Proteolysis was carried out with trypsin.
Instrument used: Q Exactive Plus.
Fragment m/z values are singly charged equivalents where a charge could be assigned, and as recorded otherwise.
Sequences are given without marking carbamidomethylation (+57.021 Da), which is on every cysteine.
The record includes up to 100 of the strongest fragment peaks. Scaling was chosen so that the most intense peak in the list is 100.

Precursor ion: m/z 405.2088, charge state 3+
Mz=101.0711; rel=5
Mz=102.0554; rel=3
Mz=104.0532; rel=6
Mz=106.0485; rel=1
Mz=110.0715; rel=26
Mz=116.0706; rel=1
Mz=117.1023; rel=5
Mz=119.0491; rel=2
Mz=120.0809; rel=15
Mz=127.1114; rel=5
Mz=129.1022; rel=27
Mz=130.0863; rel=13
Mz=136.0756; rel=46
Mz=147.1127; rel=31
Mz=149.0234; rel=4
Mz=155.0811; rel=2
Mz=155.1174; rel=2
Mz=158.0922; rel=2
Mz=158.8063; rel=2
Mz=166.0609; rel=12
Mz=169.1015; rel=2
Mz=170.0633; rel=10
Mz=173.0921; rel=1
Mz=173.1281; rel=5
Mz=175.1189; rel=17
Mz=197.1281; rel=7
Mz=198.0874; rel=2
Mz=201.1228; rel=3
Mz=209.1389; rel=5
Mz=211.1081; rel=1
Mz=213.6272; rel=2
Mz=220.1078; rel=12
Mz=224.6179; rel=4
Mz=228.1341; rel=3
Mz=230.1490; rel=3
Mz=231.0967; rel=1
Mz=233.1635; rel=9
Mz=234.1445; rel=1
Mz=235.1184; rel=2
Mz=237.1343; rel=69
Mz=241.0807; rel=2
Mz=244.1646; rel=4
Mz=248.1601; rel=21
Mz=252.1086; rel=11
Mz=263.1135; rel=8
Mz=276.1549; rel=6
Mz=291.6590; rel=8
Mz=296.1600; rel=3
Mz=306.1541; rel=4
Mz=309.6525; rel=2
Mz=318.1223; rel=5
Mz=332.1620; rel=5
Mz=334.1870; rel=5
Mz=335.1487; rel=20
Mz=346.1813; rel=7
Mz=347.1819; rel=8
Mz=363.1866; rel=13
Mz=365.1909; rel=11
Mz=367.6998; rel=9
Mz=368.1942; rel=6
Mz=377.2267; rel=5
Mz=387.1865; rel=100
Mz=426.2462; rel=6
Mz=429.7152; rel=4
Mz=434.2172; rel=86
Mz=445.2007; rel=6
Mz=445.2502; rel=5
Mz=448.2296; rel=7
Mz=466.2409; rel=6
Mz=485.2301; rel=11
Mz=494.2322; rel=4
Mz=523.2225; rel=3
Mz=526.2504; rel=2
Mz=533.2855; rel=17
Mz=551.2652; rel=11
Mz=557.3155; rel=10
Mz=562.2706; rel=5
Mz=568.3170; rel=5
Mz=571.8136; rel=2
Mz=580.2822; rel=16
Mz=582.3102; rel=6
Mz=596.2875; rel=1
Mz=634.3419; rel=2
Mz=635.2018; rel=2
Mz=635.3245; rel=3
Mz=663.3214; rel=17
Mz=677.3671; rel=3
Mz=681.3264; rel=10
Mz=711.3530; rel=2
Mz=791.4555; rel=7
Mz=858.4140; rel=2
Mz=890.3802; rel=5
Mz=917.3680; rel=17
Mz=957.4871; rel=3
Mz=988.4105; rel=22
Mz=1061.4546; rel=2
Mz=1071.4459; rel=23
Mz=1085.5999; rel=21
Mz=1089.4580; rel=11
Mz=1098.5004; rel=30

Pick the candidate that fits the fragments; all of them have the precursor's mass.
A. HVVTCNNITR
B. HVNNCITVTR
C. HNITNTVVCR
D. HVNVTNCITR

Chosen: C (HNITNTVVCR). Number of matched b and y ions: 2 for A, 2 for B, 9 for C and 5 for D.

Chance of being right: 99%
Marked peaks:
ion	m/z
immonium H	110.0715
y1-NH3	158.0922
y1	175.1189
b4-H2O^2+	224.6179
b2	252.1086
y2-NH3	318.1223
b6-H2O^2+	332.1620
y2	335.1487
b3-H2O	347.1819
b3	365.1909
y3	434.2172
b4-H2O	448.2296
b4	466.2409
y4	533.2855
b5-H2O	562.2706
b5	580.2822
b6-H2O	663.3214
b6	681.3264